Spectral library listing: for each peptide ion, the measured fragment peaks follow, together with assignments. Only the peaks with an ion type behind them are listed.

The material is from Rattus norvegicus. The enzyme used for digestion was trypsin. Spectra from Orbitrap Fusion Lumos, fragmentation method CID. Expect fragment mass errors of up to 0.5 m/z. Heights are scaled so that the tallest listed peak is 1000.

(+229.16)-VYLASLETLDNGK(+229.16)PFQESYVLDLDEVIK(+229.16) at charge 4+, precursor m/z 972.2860
m=1414.0 i=119 <b21 2+>
m=1357.5 i=254 <b20 2+>
m=1307.8 i=123 <b19 2+>
m=1118.4 i=68 <b16 2+>
m=1060.7 i=66 <y7>
m=1054.3 i=70 <b15 2+>
m=1012.8 i=64 <y15 2+>
m=932.2 i=1000 <b13 2+>
m=832.6 i=93 <y5>
m=588.4 i=105 <y3>
m=489.3 i=213 <y2>
m=376.3 i=219 <y1>
Confidence in the match: firm

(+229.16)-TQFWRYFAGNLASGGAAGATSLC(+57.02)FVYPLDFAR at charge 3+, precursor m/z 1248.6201
m=1787.7 i=212 <y16>
m=1716.8 i=292 <y15>
m=1685.0 i=219 <b12>
m=1676.5 i=519 <b29 2+>
m=1659.7 i=138 <y14>
m=1589.9 i=188 <y13 iso1>
m=1588.8 i=299 <y13>
m=1513.6 i=436 <b26 2+>
m=1487.8 i=461 <y12>
m=1432.4 i=1000 <b25 2+>
m=1400.7 i=238 <y11>
m=1382.8 i=442 <b24 2+>
m=1329.8 i=127 <b8>
m=1309.3 i=442 <b23 2+>
m=1287.7 i=638 <y10>
m=1234.6 i=146 <y25-H2O 2+>
m=1228.9 i=493 <b22 2+>
m=1220.2 i=143 <b22-H2O 2+>
m=1208.0 i=210 <y24 2+>
m=1172.6 i=219 <b21 2+>
m=1128.9 i=456 <b20 2+>
m=1127.5 i=408 <y9>
m=1078.6 i=453 <b19 2+>
m=1043.0 i=417 <b18 2+>
m=1014.5 i=408 <b17 2+>
m=980.6 i=126 <y8>
m=979.2 i=433 <b16 2+>
m=943.5 i=454 <b15 2+>
m=915.4 i=119 <b14 2+>
m=886.4 i=115 <b13 2+>
m=882.4 i=175 <y7 iso1>
m=881.4 i=613 <y7>
m=843.0 i=356 <b12 2+>
m=807.6 i=138 <b11 2+>
m=750.9 i=157 <b10 2+>
m=718.3 i=540 <y6>
Confidence in the match: firm

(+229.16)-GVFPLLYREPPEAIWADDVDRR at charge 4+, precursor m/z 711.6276
m=1257.5 i=1000 <b20 2+>
m=1150.4 i=348 <b18 2+>
m=1092.8 i=440 <b17 2+>
m=999.7 i=85 <b15 2+>
m=906.7 i=402 <b14 2+>
m=890.5 i=133 <b21 3+>
m=856.5 i=60 <b6>
m=850.2 i=515 <b13 2+>
m=829.4 i=89 <y7-NH3>
m=826.0 i=91 <y14-H2O 2+>
m=814.4 i=300 <b12 2+ or y20-H2O 3+>
m=770.5 i=279 <y13 2+>
m=757.3 i=101 <y6-H2O>
m=743.3 i=110 <b5>
m=652.8 i=130 <b9 2+>
m=643.3 i=71 <y5-NH3>
m=609.1 i=129 <y10 2+ or y15 3+>
m=588.3 i=93 <b8 2+>
m=533.3 i=88 <b3>
m=330.9 i=228 <y5 2+>
m=273.3 i=77 <y4 2+>
Confidence in the match: firm

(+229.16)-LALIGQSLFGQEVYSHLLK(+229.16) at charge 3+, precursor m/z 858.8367
m=1172.6 i=358 <b9>
m=1100.4 i=456 <b18 2+>
m=1043.9 i=1000 <b17 2+>
m=1025.7 i=560 <b8>
m=990.5 i=321 <y6 iso1>
m=989.6 i=641 <y6>
m=968.3 i=350 <y15 2+>
m=939.4 i=324 <y14 2+>
m=912.3 i=325 <b7>
m=832.0 i=583 <y12 2+>
m=826.5 i=608 <y5>
m=825.3 i=322 <b6>
m=775.5 i=588 <y11 2+>
m=743.9 i=524 <b12 2+>
m=640.4 i=531 <b4>
m=602.4 i=394 <y3>
m=527.3 i=323 <b3>
m=489.3 i=662 <y2>
m=376.2 i=351 <y1>
Confidence in the match: firm